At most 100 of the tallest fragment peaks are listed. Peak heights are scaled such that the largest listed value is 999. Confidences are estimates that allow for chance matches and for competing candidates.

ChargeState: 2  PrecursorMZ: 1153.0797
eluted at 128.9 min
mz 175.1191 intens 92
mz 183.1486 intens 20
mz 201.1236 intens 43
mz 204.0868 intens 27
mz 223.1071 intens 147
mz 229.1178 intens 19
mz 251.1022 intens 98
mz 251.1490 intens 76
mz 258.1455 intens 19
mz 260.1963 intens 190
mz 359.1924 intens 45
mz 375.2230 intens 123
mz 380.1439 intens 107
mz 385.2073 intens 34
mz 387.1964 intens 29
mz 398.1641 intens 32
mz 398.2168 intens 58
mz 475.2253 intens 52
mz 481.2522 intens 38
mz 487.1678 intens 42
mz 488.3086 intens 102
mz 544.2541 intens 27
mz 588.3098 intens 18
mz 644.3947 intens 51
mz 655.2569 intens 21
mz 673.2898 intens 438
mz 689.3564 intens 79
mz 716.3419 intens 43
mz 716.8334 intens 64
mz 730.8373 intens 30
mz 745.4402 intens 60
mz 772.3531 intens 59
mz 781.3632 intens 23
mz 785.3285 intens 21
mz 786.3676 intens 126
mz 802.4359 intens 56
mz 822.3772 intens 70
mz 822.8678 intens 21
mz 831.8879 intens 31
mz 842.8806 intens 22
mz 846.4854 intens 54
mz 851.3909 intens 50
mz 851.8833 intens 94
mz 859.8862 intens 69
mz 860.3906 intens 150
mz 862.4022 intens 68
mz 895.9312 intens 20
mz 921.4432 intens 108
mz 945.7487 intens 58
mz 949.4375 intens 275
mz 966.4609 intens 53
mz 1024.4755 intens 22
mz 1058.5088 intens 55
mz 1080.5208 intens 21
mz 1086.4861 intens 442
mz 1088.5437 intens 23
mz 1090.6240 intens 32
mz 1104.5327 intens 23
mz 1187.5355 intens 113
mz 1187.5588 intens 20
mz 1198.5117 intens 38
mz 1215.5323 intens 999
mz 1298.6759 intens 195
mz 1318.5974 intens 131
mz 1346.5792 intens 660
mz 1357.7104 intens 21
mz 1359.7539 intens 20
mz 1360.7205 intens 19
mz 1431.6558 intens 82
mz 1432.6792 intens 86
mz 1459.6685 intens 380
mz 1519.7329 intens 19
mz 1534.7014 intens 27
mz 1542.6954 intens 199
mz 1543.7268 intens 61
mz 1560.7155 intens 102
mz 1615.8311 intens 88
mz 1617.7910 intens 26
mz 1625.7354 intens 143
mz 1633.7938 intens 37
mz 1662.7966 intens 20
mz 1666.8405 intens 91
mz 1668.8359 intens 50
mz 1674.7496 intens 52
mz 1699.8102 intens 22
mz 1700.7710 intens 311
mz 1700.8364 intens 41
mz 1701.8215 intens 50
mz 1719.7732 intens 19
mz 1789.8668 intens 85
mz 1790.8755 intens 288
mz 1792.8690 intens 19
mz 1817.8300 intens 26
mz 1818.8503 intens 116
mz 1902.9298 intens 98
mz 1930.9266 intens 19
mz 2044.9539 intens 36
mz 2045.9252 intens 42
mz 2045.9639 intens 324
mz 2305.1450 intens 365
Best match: TREGNDLYHEMITTGVIDLK
Certainty: 0.99
Mods: none; Molecular formula: C99H161N27O34S; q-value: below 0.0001; Protein's organism: Schistosoma mansoni; Observed mass: 2304.145 Da; Residues the ladder does not order: T1-E3, G4-D6, L19-K20
Peak annotations:
ion	m/z
DL-CO internal	201.1236
DL internal	229.1178
TGV internal	258.1455
y2+	260.1963
TTGV internal	359.1924
y3+	375.2230
GVID internal	385.2073
b3+	387.1964
y4+	488.3086
y6+	644.3947
b6+	673.2898
y7+	745.4402
b13-NH3++	772.3531
b7+	786.3676
b14-H2O++	822.3772
b14-NH3++	822.8678
y8+	846.4854
b15-NH3++	851.3909
b15++	859.8862
a8+	921.4432
b8+	949.4375
b9+	1086.4861
y10+	1090.6240
a10+	1187.5355
b10-NH3+	1198.5117
b10+	1215.5323
b11+	1346.5792
a12+	1431.6558
b12+	1459.6685
b13-H2O+	1542.6954
b13+	1560.7155
y14-NH3+	1615.8311
b15-H2O+	1700.7710
b16+	1817.8300
a17+	1902.9298
b17+	1930.9266
b18+	2045.9639
p+	2305.1450

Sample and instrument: Taxon: Schistosoma mansoni. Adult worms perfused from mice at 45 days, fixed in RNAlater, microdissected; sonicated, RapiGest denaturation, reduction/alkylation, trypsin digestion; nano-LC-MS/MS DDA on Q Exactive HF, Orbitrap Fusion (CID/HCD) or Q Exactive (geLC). Proteins were subjected to digestion with trypsin.